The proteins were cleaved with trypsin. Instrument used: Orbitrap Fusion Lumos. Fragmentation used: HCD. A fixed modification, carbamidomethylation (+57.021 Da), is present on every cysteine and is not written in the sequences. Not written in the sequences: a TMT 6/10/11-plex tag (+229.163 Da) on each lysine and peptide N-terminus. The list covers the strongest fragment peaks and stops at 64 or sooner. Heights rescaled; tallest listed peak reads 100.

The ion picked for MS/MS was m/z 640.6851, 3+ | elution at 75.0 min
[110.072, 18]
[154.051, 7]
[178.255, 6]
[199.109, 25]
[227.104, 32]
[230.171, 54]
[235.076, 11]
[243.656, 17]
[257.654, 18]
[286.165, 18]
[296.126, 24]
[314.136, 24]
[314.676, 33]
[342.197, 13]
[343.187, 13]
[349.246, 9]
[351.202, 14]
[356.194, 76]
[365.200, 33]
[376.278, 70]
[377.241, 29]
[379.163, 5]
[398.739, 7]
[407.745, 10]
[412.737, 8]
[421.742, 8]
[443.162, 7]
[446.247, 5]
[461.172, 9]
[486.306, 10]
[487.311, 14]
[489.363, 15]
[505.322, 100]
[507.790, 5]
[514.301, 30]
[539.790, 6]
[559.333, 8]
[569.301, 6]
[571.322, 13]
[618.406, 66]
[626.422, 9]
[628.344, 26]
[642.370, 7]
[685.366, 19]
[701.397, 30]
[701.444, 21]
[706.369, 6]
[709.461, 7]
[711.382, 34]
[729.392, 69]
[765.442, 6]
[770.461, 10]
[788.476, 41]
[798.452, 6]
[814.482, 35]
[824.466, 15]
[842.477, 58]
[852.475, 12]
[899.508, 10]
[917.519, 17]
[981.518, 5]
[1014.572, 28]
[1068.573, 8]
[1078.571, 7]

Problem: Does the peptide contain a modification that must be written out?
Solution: Yes, the peptide carries oxidation on M10.

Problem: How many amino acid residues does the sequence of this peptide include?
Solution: The peptide is 13 residues long.

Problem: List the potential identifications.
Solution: FHGGTLPESM(+15.99)IEK
How sure: 0.99
Could also be: -

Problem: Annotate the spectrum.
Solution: y2 (505.32) | b5-18(2+) (356.19) | y1 (376.28) | b5 (729.39) | y3 (618.41) | b6 (842.48) | cleaved tag (230.17) | y5-64 (788.48) | a6 (814.48) | b5-18 (711.38) | b4(2+) (314.68) | b5(2+) (365.20) | int PE (227.10) | b2 (514.30) | a5 (701.40) | b1 (377.24) | y7-64 (1014.57) | b4 (628.34) | int PE-28 (199.11) | int PES-18 (296.13) | int PES (314.14) | y4-64 (701.44) | b3(2+) (286.17) | b2(2+) (257.65) | imm. H (110.07) | y6-64 (917.52) | b6-18 (824.47) | y2-18 (487.31) | b3 (571.32) | y5 (852.48) | int SM(+15.99) (235.08) | a2 (486.31) | a1 (349.25) | int PESM(+15.99) (461.17) | b6-18(2+) (412.74) | b6(2+) (421.74) | b8 (1068.57) | y7 (1078.57) | y7(2+) (539.79) | y4 (765.44) | b9-18(2+) (569.30) | y7-64(2+) (507.79) | y6 (981.52)

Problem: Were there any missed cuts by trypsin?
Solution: No missed sites.

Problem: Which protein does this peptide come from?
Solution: Methylated-DNA--protein-cysteine methyltransferase (Dhaf_4647, B8FXP5), residues 33 to 45.

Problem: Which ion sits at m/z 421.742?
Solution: At m/z 421.742 the ion is b6(2+), which denotes the first 6 residues (FHGGTL), charge 2+.